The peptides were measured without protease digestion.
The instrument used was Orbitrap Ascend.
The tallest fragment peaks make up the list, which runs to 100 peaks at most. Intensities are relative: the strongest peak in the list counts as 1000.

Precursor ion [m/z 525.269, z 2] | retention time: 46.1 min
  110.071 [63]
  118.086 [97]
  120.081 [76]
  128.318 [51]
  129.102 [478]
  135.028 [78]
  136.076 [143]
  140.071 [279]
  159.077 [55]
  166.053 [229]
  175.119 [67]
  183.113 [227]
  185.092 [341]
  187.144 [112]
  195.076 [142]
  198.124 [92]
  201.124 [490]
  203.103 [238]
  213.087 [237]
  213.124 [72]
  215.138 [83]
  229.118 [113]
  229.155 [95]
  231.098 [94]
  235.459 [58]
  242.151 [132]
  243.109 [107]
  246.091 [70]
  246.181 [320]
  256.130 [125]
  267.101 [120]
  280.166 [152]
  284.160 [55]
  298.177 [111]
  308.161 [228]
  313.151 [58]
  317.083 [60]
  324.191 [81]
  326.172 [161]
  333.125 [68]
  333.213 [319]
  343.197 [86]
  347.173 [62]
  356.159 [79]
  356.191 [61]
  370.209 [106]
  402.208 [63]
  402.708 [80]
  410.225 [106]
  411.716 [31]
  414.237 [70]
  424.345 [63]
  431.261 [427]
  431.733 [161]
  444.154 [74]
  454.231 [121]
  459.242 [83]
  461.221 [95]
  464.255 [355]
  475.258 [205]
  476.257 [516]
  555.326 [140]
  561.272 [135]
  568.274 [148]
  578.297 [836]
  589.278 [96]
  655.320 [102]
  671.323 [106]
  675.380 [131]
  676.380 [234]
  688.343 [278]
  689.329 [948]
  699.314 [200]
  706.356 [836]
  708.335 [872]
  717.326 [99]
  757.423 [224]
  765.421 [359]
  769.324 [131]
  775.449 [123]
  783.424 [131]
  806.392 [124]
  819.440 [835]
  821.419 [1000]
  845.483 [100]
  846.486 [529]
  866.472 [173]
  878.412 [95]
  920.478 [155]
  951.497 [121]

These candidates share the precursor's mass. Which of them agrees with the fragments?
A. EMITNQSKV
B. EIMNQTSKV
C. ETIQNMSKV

Answer: C
Matched b and y ions by option: 5 for A, 5 for B and 10 for C.

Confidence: 0.99
Fragment annotation: 118.086: y1 | 203.103: a2 | 213.087: b2-H2O | 229.155: y2-NH3 | 231.098: b2 | 246.181: y2 | 326.172: b3-H2O | 333.125: internal-NMS | 333.213: y3 | 343.197: internal-TIQ | 347.173: internal-MSK | 356.191: internal-IQN | 410.225: y7 2+ | 454.231: b4-H2O | 461.221: internal-NMSK | 464.255: y4 | 561.272: y5-NH3 | 568.274: b5-H2O | 578.297: y5 | 688.343: y6-H2O | 689.329: y6-NH3 | 699.314: b6-H2O | 706.356: y6 | 717.326: b6 | 819.440: y7